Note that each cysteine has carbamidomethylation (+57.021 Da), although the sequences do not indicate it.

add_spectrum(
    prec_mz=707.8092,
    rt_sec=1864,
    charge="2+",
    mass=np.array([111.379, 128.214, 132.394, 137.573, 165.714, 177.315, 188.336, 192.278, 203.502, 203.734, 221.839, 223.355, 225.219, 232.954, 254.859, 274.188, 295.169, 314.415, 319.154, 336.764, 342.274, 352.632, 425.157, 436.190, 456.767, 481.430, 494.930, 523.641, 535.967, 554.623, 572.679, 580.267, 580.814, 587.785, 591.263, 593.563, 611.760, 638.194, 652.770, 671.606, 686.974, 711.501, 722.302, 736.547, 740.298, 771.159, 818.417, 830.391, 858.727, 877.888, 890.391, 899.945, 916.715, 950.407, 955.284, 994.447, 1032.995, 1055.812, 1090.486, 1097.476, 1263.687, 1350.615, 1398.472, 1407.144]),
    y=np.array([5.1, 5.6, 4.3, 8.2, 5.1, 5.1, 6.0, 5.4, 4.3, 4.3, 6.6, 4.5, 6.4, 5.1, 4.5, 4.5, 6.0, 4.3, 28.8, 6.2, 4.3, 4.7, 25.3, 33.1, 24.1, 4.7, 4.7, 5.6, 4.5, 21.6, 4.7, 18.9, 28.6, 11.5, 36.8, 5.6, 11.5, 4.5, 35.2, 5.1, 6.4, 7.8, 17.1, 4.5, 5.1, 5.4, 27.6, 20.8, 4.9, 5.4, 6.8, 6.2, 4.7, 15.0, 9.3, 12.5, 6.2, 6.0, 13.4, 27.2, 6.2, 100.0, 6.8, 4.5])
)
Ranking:
1) LGM[Oxidation]FDLHYCDK (fairly confident, 90%)
PTMs: oxidation on M3
Precursor mass error: -1.3 ppm
Matched intensity: 11%
Backbone bonds with an ion: 4 of 10
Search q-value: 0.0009
Protein: Alpha-1-antiproteinase (SERPINA1, P34955)
Protein positions: 246-256
Measured neutral mass: 1413.604 Da
Ions assigned:
* 722.302 = y5
* 950.407 = y7
* 1097.476 = y8
* 830.391 = b7

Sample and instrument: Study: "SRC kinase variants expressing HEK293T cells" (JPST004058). The sample was taken from Homo sapiens. Digestion protease: trypsin.